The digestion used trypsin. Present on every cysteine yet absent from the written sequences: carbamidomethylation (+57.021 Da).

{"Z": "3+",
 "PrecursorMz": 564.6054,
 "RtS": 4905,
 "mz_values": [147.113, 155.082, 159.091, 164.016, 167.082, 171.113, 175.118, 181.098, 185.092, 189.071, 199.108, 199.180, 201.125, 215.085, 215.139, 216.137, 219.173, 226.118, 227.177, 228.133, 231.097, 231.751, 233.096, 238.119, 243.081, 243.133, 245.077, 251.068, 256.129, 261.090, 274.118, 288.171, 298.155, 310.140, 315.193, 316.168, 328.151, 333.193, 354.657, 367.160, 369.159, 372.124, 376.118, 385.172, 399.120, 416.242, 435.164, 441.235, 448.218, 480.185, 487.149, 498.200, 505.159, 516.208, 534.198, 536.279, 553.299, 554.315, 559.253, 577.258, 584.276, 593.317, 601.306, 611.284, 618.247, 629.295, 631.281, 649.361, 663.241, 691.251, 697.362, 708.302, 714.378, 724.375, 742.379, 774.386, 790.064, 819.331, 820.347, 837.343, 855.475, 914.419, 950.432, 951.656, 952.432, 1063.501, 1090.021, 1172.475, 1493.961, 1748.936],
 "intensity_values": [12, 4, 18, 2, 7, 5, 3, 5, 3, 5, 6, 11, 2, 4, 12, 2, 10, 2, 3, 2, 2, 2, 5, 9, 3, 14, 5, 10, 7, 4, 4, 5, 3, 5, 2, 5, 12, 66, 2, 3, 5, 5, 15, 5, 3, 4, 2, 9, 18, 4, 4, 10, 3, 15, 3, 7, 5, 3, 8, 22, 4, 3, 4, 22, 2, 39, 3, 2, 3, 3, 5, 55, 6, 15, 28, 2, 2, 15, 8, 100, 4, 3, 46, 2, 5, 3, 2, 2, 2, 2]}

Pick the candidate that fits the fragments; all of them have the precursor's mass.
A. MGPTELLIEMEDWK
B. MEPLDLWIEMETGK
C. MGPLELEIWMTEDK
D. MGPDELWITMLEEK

Option A, MGPTELLIEMEDWK. Matched b and y ions stand at 14 for A, 3 for B, 2 for C and 2 for D.

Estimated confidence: 0.99
Ion assignments:
147.11  y1+
155.08  internal GP
159.09  W immonium
171.11  internal PT-CO
181.10  internal PT-H2O
189.07  b2+
199.11  internal PT
199.18  internal LL-CO
215.14  internal EL-CO
227.18  internal LL
231.10  internal TE
233.10  internal EM-CO
238.12  internal GPT-H2O
243.08  internal EM-H2O
243.13  internal EL
245.08  internal ED
256.13  internal GPT
261.09  internal EM
310.14  internal PTE-H2O
316.17  y2-NH3+
328.15  internal PTE
333.19  y2+
354.66  y5++
369.16  b4-H2O+
376.12  internal MED
385.17  internal GPTE
441.24  internal PTEL
448.22  y3+
498.20  b5-H2O+
505.16  internal EMED
516.21  b5+
554.32  internal PTELL
559.25  y4-H2O+
577.26  y4+
611.28  b6-H2O+
629.30  b6+
708.30  y5+
724.38  b7-H2O+
742.38  b7+
819.33  y6-H2O+
837.34  y6+
855.48  b8+
950.43  y7+
1063.50  y8+